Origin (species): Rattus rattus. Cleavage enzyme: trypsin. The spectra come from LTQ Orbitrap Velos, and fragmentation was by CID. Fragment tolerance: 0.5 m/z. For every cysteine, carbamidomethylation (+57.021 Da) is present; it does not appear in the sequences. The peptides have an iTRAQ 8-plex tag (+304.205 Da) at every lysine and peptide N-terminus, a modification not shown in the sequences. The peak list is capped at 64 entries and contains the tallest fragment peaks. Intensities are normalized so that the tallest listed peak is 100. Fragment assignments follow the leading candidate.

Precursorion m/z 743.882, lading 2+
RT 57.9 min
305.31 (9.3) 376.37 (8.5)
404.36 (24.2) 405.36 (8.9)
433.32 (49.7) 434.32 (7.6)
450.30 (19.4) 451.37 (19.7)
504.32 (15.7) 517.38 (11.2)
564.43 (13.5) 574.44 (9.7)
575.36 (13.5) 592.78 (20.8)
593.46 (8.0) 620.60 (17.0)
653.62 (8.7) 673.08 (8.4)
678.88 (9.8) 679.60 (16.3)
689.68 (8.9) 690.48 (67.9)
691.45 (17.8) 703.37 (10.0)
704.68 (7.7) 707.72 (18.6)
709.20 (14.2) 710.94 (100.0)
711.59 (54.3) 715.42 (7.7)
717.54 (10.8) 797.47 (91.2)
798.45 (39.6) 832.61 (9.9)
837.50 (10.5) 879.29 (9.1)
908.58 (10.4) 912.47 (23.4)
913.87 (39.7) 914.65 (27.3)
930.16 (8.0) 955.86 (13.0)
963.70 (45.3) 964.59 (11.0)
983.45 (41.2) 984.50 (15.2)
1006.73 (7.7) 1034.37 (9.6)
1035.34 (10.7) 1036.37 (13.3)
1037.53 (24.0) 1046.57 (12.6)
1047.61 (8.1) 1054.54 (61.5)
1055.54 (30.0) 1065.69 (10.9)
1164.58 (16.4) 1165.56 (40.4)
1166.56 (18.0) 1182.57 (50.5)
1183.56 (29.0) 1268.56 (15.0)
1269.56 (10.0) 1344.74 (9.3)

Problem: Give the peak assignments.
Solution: y3 +QFR = 450.30; y6 +FAE = 797.47; y7 +D = 912.47; y8 +A = 983.45; y9 +A = 1054.54; b1 +Q = 433.32; b2 +A = 504.32; b3 +A = 575.36; b4 +D = 690.48; b5 +F = 837.50; b6 +A = 908.58; b7 +E = 1037.53; b8 +Q = 1165.56; b1+i = 434.32; b4+i = 691.45; y6+i = 798.45; y8+i = 984.50; y9+i = 1055.54; b8+i = 1166.56

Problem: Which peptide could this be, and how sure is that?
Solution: QAADFAEQFR
Assignment confidence: 0.99
Other candidates: none in contention

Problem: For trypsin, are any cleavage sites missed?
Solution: It has none.

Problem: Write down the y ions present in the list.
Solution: y3, y6, y7, y8 and y9.

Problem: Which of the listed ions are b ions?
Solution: b1, b2, b3, b4, b5, b6, b7 and b8.

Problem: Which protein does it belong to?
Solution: CDKN2AIP N-terminal-like protein (Cdkn2aipnl, Q5RK03, Rattus norvegicus), residues 19 to 28 (not unique: other genes encoding it, 1).